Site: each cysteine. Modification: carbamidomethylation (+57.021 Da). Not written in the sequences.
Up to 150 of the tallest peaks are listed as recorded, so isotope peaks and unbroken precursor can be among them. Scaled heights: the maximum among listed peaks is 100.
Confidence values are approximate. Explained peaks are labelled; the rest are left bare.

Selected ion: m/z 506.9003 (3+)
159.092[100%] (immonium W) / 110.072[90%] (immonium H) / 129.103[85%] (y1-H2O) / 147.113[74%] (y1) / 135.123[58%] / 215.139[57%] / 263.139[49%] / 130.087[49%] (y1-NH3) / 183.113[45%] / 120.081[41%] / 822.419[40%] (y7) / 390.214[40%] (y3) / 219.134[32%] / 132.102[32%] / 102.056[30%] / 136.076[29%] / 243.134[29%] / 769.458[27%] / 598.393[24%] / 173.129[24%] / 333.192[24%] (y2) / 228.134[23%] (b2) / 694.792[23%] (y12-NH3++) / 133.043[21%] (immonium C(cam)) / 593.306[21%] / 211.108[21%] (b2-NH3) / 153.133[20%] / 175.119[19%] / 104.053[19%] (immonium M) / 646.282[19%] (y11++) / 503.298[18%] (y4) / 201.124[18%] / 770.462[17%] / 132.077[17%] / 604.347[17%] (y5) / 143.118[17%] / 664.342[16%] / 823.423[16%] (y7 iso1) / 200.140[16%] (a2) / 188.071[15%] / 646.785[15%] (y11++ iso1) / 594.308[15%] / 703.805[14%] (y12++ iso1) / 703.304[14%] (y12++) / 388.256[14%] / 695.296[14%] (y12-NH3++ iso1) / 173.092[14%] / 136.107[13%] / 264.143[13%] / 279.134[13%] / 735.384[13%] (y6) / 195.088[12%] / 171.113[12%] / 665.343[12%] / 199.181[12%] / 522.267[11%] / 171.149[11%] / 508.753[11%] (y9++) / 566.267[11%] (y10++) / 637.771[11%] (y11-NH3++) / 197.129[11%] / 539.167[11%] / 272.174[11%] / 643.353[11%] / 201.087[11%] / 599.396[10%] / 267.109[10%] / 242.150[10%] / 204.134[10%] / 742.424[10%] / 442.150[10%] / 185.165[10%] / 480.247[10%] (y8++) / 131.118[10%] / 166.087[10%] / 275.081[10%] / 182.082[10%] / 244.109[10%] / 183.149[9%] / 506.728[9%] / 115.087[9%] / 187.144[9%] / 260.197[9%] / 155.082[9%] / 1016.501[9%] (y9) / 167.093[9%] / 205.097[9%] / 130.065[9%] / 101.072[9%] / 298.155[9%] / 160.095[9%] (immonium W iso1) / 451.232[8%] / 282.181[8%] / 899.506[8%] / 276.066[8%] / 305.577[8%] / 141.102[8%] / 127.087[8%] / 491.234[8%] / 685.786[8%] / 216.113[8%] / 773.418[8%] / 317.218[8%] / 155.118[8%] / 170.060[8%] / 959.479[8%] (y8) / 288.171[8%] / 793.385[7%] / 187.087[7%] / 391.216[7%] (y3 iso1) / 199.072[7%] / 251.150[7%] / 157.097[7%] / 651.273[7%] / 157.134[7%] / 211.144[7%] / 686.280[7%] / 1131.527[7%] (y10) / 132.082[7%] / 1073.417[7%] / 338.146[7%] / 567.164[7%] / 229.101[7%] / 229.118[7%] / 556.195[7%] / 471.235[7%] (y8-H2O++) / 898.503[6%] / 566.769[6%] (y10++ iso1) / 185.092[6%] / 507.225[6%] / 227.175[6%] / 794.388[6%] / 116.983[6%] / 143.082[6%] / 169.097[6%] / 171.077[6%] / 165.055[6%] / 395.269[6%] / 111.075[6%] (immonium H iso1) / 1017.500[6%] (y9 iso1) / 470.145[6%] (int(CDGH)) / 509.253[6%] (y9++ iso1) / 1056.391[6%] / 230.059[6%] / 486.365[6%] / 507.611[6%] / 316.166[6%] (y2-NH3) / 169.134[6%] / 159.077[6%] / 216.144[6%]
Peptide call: LNCDGHSMTLGWK
Probability correct: 99%
Formula: C64H99N19O20S2; Monoisotopic mass: 1517.6755 Da; Error: +2.3 ppm; Bond coverage: 12 of 12; Source protein: Myomesin 2 (Myom2, Q14BI5); Residues: 720-732; Measured neutral mass: 1517.679 Da; Specificity: one end was not made by the enzyme

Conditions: Sample: Mus musculus. Sample details: treatment: pulsed SILAC heavy lysine diet. enzyme=trypsin. Fragmentation: HCD.